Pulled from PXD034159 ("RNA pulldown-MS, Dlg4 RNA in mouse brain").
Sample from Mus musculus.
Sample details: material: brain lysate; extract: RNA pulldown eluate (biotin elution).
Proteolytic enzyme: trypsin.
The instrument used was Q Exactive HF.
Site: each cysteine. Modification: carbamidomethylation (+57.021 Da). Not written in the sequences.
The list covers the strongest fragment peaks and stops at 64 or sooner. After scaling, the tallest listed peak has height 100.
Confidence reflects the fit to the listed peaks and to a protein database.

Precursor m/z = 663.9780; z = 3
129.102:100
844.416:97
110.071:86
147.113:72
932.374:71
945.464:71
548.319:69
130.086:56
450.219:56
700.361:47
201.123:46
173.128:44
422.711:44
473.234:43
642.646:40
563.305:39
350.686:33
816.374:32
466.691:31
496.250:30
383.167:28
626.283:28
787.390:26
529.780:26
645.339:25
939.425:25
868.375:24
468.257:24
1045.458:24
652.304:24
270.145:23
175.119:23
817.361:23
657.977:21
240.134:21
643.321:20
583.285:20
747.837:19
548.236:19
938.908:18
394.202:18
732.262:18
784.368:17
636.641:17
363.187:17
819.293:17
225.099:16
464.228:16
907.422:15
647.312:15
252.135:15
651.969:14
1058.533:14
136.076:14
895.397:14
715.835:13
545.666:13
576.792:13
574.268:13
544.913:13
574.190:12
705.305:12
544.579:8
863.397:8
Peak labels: y1+ at 147.113; y3+ at 363.187; y4+ at 450.219; y5+ at 563.305; y6+ at 700.361; y6++ at 350.686; y7+ at 787.390; y7++ at 394.202; y8+ at 844.416; y8++ at 422.711; y9+ at 945.464; y9++ at 473.234; y10+ at 1058.533; y10++ at 529.780; y14++ at 747.837; y15++ at 816.374; y17++ at 895.397; y18++ at 938.908; y18+++ at 626.283; b2+ at 201.123; b5+ at 496.250; b6+ at 583.285; b8+ at 817.361; b9+ at 932.374; b9++ at 466.691; b10+ at 1045.458; y1-H2O+ at 129.102; y1-NH3+ at 130.086; y9-H2O++ at 464.228; y15-CH4SO++ at 784.368; b3-H2O+ at 270.145; b9-CH4SO+ at 868.375; b14-H2O++ at 705.305; a2+ at 173.128; a5+ at 468.257; p-CH4SO+++ at 642.646; p-H2O+++ at 657.977; int(HS) at 225.099; int(SSAH) at 383.167; immonium H at 110.071
Sequence: LSSAHSM[+15.9949]SDLTGSHLSSEK
Confidence in the match: confident, 99%
Molecular formula: C80H132N24O33S; Theoretical neutral mass: 1988.9109 Da; Error: +0.6 ppm; From protein: Rab11 family-interacting protein 2 (Rab11fip2, G3XA57); Taxon: Mus musculus; Order not shown by the fragments: S3-A4, M7-S8, S17-E18